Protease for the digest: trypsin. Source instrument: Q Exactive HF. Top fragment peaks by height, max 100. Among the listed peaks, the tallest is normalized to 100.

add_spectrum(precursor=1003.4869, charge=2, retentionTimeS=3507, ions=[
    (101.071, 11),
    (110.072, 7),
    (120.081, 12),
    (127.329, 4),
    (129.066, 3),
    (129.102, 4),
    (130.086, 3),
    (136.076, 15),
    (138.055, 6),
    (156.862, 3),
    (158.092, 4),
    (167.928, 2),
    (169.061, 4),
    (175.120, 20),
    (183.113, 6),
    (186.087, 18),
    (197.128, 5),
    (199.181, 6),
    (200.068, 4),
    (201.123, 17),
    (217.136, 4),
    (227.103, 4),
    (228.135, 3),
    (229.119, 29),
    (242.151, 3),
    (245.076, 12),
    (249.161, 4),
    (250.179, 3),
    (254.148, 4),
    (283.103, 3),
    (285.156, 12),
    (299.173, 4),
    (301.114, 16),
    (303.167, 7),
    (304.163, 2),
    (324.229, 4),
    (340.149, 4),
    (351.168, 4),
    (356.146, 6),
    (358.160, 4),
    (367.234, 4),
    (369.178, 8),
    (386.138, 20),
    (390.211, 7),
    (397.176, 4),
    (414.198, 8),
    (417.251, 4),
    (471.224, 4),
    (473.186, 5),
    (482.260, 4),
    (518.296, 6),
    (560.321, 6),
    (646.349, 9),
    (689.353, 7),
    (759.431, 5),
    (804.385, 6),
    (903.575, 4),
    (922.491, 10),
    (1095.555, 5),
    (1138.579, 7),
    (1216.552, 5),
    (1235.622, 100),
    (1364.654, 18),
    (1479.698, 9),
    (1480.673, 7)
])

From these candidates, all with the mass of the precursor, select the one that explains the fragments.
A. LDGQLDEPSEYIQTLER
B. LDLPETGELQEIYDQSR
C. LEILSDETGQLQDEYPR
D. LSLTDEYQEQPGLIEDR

Choice A (LDGQLDEPSEYIQTLER).

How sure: 99%
Ions assigned:
ion	m/z
y1	175.120
y2	304.163
y3	417.251
y4	518.296
y5	646.349
y6	759.431
y7	922.491
y9	1138.579
y10	1235.622
y11	1364.654
y12	1479.698
b2	229.119
b4	414.198
y1-NH3	158.092
b4-NH3	397.176
a2	201.123
int GQ	186.087
int EP	227.103
int QL	242.151
int DE	245.076
int GQL	299.173
int DGQ	301.114
int LDE-H2O	340.149
int LDE	358.160
immonium Q	101.071
immonium Y	136.076